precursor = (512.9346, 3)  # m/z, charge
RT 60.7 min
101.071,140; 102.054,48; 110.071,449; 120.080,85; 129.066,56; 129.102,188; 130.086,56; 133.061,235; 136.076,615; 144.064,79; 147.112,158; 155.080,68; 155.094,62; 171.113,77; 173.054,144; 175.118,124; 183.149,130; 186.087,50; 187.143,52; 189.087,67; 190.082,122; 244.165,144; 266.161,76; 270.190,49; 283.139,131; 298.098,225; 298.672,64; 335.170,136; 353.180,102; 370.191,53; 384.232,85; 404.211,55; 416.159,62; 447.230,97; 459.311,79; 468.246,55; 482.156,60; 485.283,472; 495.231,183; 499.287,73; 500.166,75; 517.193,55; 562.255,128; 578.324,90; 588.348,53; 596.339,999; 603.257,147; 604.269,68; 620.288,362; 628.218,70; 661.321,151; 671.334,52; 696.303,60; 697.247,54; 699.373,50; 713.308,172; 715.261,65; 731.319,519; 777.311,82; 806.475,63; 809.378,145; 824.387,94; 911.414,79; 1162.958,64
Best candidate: TPTSTDQPLPGPTPK - probable, 90%
PTMs: none
Molecular formula: C67H109N17O24
Calculated mass: 1535.7831 Da
Precursor mass error: -0.8 ppm
Bonds covered: 6 of 14
Residues the ladder does not order: T1-D6, P8-L9, G11-T13
Identified fragments:
101.071 → imm. Q
129.102 → y1-H2O
130.086 → y1-NH3
147.112 → y1
171.113 → a2
244.165 → y2
298.672 → y6 2+
353.180 → PGPT internal
499.287 → y5
578.324 → y6-H2O
596.339 → y6
603.257 → b6
713.308 → b7-H2O
731.319 → b7
806.475 → y8

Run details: Sample origin: Saccharomyces cerevisiae. The sample: material: mitochondria. Digestion: trypsin. The instrument was Orbitrap Exploris 480.